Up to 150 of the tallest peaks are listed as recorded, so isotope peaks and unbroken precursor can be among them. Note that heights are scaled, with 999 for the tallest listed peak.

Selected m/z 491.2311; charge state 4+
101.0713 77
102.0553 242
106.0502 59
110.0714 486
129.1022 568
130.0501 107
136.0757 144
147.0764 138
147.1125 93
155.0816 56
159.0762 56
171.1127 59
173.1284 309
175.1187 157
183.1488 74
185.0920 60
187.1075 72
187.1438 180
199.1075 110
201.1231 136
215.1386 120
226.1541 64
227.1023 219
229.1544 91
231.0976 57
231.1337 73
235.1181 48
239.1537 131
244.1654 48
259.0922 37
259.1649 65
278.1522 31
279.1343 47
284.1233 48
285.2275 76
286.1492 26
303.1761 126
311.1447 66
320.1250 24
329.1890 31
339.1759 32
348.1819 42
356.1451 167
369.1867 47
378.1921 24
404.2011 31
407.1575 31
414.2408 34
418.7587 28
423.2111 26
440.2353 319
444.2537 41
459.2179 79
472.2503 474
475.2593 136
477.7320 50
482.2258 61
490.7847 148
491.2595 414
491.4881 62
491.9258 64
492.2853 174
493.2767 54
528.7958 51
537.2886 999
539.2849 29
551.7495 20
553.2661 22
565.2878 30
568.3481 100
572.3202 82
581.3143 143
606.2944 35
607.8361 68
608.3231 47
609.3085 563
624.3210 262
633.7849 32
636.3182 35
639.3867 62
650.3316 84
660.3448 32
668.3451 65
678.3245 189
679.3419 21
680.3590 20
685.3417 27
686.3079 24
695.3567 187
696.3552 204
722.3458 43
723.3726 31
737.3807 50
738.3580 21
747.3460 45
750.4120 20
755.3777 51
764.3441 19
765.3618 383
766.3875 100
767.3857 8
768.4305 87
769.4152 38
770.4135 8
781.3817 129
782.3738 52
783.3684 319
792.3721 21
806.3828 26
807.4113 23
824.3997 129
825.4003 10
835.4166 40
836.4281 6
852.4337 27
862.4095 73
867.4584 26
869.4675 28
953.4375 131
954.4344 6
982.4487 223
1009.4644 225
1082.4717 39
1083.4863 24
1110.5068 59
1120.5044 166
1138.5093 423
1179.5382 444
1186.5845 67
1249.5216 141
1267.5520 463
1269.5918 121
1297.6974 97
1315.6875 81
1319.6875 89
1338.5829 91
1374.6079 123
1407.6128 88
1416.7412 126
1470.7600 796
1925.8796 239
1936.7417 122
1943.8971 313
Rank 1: RVSEHSSPEEEASPHQR [very high, 99%]
Formula: C79H124N28O31
Error: -1.7 ppm
Share of listed intensity explained: 48%
Backbone bonds with an ion: 12 of 16
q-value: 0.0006
Measured neutral mass: 1960.895 Da
Residues the ladder does not order: R1-E4, P8-E9
Ion assignments: y4 537.2886, b5 609.3085, imm H 110.0714, b4 472.2503, b11 1267.5520, y10 1179.5382, b10 1138.5093, b7-H2O 765.3618, b7 783.3684, y3 440.2353, y5 624.3210, imm E 102.0553, b9 1009.4644, internal PE 227.1023, b6-H2O 678.3245, y6 695.3567, internal PEE 356.1451, b10-H2O 1120.5044, y1 175.1187, a5 581.3143, y8 953.4375, y7 824.3997, y2 303.1761, internal PE-CO 199.1075, b12 1338.5829, b13-H2O 1407.6128, imm Q 101.0713, b8-H2O 862.4095, internal VS 187.1075, internal SP 185.0920, internal EE-CO 231.0976, internal AS 159.0762, a7 755.3777, internal PH 235.1181, y6++ 348.1819, a4 444.2537, internal EE 259.0922, y6-H2O++ 339.1759, y11++ 633.7849, y2-NH3 286.1492, y7-H2O 806.3828, y3-NH3 423.2111, y7 isotope 825.4003, y8 isotope 954.4344

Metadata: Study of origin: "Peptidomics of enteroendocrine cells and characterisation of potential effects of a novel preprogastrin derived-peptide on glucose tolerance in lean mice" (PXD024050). Taxon: Mus musculus. Digestion enzyme: none used. The experiment used Q Exactive as its mass spectrometer.